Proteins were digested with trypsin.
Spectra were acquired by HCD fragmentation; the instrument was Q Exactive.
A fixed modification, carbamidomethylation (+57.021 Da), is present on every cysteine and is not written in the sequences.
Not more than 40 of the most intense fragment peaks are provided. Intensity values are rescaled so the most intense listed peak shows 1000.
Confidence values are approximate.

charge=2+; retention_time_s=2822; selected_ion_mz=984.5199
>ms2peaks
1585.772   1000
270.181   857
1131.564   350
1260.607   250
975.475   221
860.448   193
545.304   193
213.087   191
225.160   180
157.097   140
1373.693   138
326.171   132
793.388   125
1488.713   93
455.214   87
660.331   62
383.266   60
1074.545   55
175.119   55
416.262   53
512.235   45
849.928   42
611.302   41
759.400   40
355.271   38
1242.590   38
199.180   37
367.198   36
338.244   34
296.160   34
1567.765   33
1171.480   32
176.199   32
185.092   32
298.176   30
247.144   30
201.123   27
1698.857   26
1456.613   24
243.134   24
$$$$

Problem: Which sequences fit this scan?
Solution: GVLLPDIEGVDTVDEQIR
Confidence in the match: confident

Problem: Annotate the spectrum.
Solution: 175.119 -> y1; 416.262 -> y3; 545.304 -> y4; 660.331 -> y5; 759.400 -> y6; 860.448 -> y7; 975.475 -> y8; 1074.545 -> y9; 1131.564 -> y10; 1260.607 -> y11; 1373.693 -> y12; 1488.713 -> y13; 1585.772 -> y14; 793.388 -> y14++; 1698.857 -> y15; 849.928 -> y15++; 157.097 -> b2; 270.181 -> b3; 383.266 -> b4; 1242.590 -> y11-H2O; 1567.765 -> y14-H2O; 355.271 -> a4; 185.092 -> internal PD-CO; 201.123 -> internal TV; 213.087 -> internal PD; 243.134 -> internal IE; 326.171 -> internal LPD; 455.214 -> internal PDIE; 512.235 -> internal PDIEG; 611.302 -> internal PDIEGV

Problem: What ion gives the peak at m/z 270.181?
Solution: The peak at m/z 270.181 is b3: the first 3 residues (GVL), charge 1+.

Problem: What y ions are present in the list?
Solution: y1, y3, y4, y5, y6, y7, y8, y9, y10, y11, y12, y13, y14 and y15.